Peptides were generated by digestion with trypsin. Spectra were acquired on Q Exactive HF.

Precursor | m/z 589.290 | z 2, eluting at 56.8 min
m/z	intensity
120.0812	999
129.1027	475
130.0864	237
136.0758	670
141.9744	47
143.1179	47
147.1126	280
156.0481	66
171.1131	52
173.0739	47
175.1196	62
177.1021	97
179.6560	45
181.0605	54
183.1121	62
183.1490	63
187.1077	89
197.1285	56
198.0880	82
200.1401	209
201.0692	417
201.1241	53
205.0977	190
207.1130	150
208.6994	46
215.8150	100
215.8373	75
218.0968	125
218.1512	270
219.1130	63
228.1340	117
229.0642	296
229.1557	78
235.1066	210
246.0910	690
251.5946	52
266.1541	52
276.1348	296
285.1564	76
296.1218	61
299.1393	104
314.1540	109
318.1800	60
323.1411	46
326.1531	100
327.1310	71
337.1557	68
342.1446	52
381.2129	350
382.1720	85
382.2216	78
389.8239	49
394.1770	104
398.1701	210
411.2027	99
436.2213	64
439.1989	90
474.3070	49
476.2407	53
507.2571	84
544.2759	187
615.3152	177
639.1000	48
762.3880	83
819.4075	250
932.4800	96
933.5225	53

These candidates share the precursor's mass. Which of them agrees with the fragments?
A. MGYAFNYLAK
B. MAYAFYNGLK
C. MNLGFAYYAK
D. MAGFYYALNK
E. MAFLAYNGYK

Choose C, MNLGFAYYAK. The b and y ions that match come to 2 for A, 1 for B, 9 for C, 1 for D and 1 for E.

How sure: 99%
Interpreted peaks: 120.0812 immonium F, 129.1027 y1-H2O, 130.0864 y1-NH3, 136.0758 immonium Y, 143.1179 int. LG-CO, 147.1126 y1, 171.1131 int. LG, 177.1021 int. GF-CO, 200.1401 y2-H2O, 201.1241 y2-NH3, 205.0977 int. GF, 207.1130 int. AY-CO, 218.0968 a2, 218.1512 y2, 219.1130 int. FA, 228.1340 int. NL, 229.0642 b2-NH3, 235.1066 int. AY, 246.0910 b2, 276.1348 int. GFA, 285.1564 int. NLG, 318.1800 int. LGF, 342.1446 b3-NH3, 381.2129 y3, 398.1701 int. AYY, 439.1989 int. GFAY, 544.2759 y4, 615.3152 y5, 762.3880 y6, 819.4075 y7, 932.4800 y8